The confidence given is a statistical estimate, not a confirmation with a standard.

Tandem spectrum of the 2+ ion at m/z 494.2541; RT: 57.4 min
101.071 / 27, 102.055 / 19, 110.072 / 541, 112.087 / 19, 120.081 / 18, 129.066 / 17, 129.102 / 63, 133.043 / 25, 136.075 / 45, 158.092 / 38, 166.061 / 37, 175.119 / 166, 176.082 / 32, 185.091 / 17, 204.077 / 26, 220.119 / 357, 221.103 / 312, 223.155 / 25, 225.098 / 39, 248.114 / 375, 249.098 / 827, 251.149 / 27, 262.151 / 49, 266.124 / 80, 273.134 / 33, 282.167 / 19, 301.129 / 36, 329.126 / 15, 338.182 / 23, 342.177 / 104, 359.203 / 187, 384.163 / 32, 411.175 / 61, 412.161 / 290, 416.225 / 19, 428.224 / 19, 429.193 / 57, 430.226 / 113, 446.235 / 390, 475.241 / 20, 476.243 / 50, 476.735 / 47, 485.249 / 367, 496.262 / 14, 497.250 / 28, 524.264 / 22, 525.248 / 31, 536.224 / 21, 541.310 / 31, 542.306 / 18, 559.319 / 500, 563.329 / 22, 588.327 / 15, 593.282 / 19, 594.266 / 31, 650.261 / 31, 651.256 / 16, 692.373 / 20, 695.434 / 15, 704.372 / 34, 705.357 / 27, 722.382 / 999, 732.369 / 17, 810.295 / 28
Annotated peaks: a1 101.071, Imm-H 110.072, Imm-R-17 112.087, Imm-Y 136.075, y1-17 158.092, y1 175.119, internal SP 185.091, b2-18 248.114, b2-17 249.098, y2 262.151, b2 266.124, internal HY-28 273.134, internal HY 301.129, y3-17 342.177, y3 359.203, b3-18 411.175, b3-17 412.161, y4-18 428.224, y7^2 430.226, y4 446.235, p-18^2 485.249, b4-18 524.264, b4-17 525.248, y5-18 541.310, y5 559.319, y6-18 704.372, y6-17 705.357, y6 722.382
Likeliest peptide: QHYLSPSR (0.99)
Precursor mass error: +0.3 ppm | Bonds covered: 7 of 7 | From protein: Epididymal secretory protein E3-beta (EDDM3B, P56851) | Location: 36-43 | Taxon: Homo sapiens | Order taken from the database: none

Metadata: Species of origin: Homo sapiens. Experimental condition: material: ejaculated spermatozoa. Protease for the digest: trypsin. Fragmentation used: HCD.